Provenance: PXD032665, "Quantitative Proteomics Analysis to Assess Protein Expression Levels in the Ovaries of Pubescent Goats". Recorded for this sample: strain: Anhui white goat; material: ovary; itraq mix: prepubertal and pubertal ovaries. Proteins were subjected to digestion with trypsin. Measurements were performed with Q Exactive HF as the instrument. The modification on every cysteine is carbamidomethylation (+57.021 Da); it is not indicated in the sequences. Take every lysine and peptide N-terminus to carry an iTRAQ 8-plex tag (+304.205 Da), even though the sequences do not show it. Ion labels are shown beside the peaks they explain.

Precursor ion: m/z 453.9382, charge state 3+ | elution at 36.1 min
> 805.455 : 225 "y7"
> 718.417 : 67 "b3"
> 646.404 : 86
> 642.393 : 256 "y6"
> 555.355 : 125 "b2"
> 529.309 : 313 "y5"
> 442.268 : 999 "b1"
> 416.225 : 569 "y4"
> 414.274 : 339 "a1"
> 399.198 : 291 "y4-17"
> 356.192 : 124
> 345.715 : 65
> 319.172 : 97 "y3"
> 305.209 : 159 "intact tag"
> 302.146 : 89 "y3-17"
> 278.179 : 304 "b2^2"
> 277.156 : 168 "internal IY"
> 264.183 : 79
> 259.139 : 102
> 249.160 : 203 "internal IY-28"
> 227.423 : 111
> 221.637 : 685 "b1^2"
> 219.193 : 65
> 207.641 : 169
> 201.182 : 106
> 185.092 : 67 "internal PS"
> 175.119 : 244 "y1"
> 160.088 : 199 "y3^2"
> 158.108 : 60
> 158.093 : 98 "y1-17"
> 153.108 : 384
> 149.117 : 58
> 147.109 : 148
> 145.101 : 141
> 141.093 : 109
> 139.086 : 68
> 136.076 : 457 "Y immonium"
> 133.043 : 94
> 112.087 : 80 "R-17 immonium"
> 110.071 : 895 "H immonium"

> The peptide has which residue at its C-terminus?
That is arginine (R).

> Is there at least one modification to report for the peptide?
No, nothing to report.

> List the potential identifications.
HIYLLPSGR
Assignment confidence: 99%

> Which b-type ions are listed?
b1, b2 and b3.

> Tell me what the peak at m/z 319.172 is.
m/z: 319.172 | Ion: y3 | Description: the last 3 residues (SGR), charge 1+

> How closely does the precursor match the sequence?
The mass error is -3.6 ppm, as the calculated m/z is 453.9399.